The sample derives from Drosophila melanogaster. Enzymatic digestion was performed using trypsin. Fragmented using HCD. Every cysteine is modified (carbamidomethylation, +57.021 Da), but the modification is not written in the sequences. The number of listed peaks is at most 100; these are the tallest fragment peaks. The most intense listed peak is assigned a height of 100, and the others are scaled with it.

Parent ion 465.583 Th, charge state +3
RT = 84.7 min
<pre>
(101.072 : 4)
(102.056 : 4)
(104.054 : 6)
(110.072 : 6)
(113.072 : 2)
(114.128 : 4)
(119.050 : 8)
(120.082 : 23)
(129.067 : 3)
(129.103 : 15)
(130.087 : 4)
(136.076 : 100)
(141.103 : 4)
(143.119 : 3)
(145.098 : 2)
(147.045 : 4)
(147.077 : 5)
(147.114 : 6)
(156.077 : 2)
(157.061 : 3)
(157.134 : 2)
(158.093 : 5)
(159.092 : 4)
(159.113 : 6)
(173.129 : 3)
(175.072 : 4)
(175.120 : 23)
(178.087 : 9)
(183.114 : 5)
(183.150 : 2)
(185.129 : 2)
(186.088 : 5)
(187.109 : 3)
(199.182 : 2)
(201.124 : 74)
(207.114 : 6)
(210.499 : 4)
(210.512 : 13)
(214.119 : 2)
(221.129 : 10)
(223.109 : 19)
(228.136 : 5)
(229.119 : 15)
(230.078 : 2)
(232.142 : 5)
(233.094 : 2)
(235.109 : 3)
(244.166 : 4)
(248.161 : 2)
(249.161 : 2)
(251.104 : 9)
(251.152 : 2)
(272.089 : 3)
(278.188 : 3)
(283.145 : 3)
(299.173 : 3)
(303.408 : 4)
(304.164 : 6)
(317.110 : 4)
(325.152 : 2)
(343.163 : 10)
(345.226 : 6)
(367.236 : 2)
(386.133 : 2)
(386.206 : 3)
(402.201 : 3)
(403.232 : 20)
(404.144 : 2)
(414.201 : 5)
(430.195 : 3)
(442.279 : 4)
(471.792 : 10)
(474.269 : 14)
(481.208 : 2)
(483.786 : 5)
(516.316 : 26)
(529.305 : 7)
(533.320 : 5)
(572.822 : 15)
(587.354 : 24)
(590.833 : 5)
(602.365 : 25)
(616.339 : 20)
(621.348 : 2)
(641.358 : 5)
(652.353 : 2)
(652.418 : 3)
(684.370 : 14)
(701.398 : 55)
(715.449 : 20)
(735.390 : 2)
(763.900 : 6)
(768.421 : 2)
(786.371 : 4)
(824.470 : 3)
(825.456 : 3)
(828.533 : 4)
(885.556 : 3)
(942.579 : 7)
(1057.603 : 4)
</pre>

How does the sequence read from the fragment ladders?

Charge 3+ and m/z 465.583 put the neutral mass of the precursor at 1393.727 Da.

y series, C-terminal residue first, counted from water plus a proton (19.018):
y1 175.120: +156.102 = R
y2 232.142: +57.022 = G
y3 345.226: +113.084 = L/I
y4 474.269: +129.043 = E
y5 602.365: +128.096 = K
y6 715.449: +113.084 = L/I
y7 828.533: +113.084 = L/I
y8 885.556: +57.023 = G
y9 942.579: +57.023 = G
y10 1057.603: +115.024 = D
Gap from the last y ion to MH+: 337.13 = a gap, not read here

The steps fix (337.13 Da)DGGLLKELGR, where a mass stands for residues that they leave open. Mass does not tell L from I, so L stands for either.

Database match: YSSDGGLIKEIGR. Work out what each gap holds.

YSS weighs 337.127, for the gap of 337.13.
The peptide's calculated mass is 1393.720 Da.

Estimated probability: 99%
Fragment matches: {"y1": 175.120, "y2": 232.142, "y3": 345.226, "y4": 474.269, "y5": 602.365, "y6": 715.449, "y7": 828.533, "y8": 885.556, "y9": 942.579, "y9++": 471.792, "y10": 1057.603, "y10++": 529.305, "y11++": 572.822, "y12++": 616.339, "b2": 251.104, "y1-NH3": 158.093, "b2-H2O": 233.094, "a2": 223.109, "internal GGL": 228.136, "internal DGG": 230.078, "internal SDGG": 317.110, "internal DGGL": 343.163, "imm(E)": 102.056, "imm(Y)": 136.076}